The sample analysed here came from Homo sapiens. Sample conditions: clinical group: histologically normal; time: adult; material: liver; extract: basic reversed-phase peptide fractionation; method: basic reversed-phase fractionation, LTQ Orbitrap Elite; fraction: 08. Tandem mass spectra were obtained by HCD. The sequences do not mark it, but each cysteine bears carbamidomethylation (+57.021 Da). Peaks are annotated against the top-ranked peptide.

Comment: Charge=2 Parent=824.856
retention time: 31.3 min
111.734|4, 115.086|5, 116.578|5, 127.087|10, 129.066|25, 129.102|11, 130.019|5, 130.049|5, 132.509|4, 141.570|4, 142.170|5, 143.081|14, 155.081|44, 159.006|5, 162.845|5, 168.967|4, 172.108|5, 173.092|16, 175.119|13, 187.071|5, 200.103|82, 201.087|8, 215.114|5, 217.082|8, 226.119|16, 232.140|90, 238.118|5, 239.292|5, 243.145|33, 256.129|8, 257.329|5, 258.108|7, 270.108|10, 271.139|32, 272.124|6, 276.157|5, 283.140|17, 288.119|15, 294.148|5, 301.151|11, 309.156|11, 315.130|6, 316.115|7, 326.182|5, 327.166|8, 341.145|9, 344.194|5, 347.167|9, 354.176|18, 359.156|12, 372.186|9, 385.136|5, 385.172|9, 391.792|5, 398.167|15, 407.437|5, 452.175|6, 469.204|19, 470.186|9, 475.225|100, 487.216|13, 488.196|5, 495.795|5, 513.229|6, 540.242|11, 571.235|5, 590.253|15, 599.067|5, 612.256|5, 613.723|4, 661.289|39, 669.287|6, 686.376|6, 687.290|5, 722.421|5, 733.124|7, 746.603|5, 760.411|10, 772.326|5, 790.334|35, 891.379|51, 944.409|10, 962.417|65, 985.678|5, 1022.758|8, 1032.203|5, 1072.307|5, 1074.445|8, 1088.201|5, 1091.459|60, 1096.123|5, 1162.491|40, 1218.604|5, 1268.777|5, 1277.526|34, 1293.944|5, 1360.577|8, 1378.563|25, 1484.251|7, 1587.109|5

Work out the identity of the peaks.
* 175.12 = y1 +R
* 232.14 = y2 +G
* 347.17 = y3 +D
* 475.23 = y5 +GA
* 590.25 = y6 +D
* 661.29 = y7 +A
* 790.33 = y8 +E
* 891.38 = y9 +T
* 962.42 = y10 +A
* 1091.46 = y11 +E
* 1162.49 = y12 +A
* 1277.53 = y13 +D
* 1378.56 = y14 +T
* 129.07 = b2 +AG
* 200.10 = b3 +A
* 271.14 = b4 +A
* 372.19 = b5 +T
* 487.22 = b6 +D
* 687.29 = b8 +AE
* 215.11 = y2-NH3
* 772.33 = y8-H2O
* 944.41 = y10-H2O
* 354.18 = b5-H2O
* 469.20 = b6-H2O
* 540.24 = b7-H2O
* 669.29 = b8-H2O
* 172.11 = a3
* 243.15 = a4
* 344.19 = a5
* 115.09 = internal-AA-CO
* 143.08 = internal-AA
* 155.08 = internal-AT-H2O
* 173.09 = internal-AT
* 187.07 = internal-DA
* 201.09 = internal-AE
* 217.08 = internal-TD
* 270.11 = internal-ATD-H2O
* 272.12 = internal-AEA
* 288.12 = internal-ATD
* 301.15 = internal-GAAT
* 315.13 = internal-ADGA
* 316.12 = internal-DAE
* 359.16 = internal-AATD

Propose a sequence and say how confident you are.
* AGAATDAEATEADGADGR (99%)

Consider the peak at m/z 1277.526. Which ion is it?
m/z 1277.526, ion y13, the last 13 residues (DAEATEADGADGR), charge 1+.

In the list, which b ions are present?
b2, b3, b4, b5, b6 and b8.